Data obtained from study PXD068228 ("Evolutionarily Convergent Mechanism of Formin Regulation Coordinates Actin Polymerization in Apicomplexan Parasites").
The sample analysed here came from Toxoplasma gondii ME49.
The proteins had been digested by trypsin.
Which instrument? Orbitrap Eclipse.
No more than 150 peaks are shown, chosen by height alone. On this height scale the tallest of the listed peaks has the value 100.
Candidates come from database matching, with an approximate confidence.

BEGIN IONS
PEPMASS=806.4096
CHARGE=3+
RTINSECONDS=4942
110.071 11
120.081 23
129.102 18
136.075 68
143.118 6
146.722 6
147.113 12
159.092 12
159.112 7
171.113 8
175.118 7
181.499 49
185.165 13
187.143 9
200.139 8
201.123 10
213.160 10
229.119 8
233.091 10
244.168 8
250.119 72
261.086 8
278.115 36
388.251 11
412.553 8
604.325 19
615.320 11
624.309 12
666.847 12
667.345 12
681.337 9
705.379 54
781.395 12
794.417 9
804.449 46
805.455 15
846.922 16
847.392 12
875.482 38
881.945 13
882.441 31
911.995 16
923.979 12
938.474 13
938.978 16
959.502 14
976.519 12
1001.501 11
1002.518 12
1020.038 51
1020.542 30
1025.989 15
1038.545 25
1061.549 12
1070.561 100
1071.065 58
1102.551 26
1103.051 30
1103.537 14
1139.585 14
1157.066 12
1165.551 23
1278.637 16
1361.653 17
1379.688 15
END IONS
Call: NYTSEALRTELTYAVTSEQIK
Estimated confidence: 99%
PTMs: none
Chemical formula: C105H169N27O38
Theoretical neutral mass: 2416.2122 Da
Precursor neutral mass: 2416.207 Da
Peak annotations: 147.113 [y1] | 388.251 [y3] | 604.325 [y5] | 705.379 [y6] | 804.449 [y7] | 875.482 [y8] | 1038.545 [y9] | 1139.585 [y10] | 911.995 [y16++] | 976.519 [y17++] | 1020.038 [y18++] | 1070.561 [y19++] | 278.115 [b2] | 1165.551 [b10] | 1278.637 [b11] | 1379.688 [b12] | 129.102 [y1-H2O] | 1061.549 [y19-H2O++] | 261.086 [b2-NH3] | 1361.653 [b12-H2O] | 681.337 [b12-H2O++] | 250.119 [a2] | 143.118 [internal AV-CO] | 171.113 [internal AV] | 201.123 [internal VT] | 136.075 [immonium Y] | 805.455 [y7 iso1] | 1020.542 [y18++ iso1] | 1071.065 [y19++ iso1]